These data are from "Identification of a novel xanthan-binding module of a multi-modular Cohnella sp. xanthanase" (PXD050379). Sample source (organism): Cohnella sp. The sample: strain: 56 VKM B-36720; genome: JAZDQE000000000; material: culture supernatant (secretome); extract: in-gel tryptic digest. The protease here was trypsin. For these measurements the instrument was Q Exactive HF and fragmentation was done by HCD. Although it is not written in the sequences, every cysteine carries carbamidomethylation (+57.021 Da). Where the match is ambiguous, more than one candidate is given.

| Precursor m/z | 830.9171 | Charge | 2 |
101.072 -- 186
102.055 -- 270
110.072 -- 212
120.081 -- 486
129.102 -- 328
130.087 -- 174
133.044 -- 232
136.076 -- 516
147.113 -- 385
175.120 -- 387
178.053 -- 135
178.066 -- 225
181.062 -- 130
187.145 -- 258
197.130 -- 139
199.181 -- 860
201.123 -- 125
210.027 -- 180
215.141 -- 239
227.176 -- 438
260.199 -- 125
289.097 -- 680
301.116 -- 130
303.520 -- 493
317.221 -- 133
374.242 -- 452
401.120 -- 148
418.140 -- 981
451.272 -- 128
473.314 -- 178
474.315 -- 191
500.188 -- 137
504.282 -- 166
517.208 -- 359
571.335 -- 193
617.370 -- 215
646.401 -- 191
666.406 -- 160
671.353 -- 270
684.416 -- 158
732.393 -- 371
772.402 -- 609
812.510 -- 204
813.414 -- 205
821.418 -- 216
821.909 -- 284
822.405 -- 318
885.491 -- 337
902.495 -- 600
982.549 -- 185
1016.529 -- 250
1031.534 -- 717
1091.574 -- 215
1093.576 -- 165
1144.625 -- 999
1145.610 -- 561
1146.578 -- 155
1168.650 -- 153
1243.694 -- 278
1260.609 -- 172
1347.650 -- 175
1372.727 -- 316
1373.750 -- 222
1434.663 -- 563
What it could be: {"CQEVLEAVDLSIER": "confident"}
Molecular formula: C69H117N19O26S
Precursor mass error: +3.5 ppm
Precursor neutral mass: 1659.820 Da
Identified fragments:
mz,ion
101.072,Imm-Q
102.055,Imm-E
133.044,a1
175.120,y1
289.097,b2
401.120,b3-NH3
418.140,b3
500.188,b4-NH3
504.282,y4
517.208,b4
617.370,y5
732.393,y6
821.909,precursor-H2O 2+
822.405,precursor-NH3 2+
902.495,y8
1031.534,y9
1144.625,y10
1243.694,y11
1372.727,y12